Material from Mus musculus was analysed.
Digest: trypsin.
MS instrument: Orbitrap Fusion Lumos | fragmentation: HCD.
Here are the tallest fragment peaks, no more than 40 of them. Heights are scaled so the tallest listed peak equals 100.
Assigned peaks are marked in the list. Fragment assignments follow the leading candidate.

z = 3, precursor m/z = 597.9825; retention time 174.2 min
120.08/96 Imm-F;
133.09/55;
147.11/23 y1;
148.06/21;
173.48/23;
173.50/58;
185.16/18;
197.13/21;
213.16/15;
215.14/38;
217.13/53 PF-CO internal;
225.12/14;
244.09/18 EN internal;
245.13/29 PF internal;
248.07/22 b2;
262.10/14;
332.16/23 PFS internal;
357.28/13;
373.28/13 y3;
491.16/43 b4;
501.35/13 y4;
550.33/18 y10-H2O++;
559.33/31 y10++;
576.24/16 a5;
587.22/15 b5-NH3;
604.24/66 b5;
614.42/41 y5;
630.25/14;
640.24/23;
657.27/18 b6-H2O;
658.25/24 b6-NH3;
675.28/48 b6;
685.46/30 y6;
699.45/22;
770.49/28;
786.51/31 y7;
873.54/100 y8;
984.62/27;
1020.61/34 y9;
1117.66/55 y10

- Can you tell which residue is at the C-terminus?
  Lysine, symbol K.

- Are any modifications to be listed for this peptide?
  Yes, specifically carbamidomethylation on C2.

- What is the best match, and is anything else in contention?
  SC[Carbamidomethyl]ENLAPFSTALQLLK
Confidence in the match: 99%

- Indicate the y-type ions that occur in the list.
  y1, y3, y4, y5, y6, y7, y8, y9 and y10.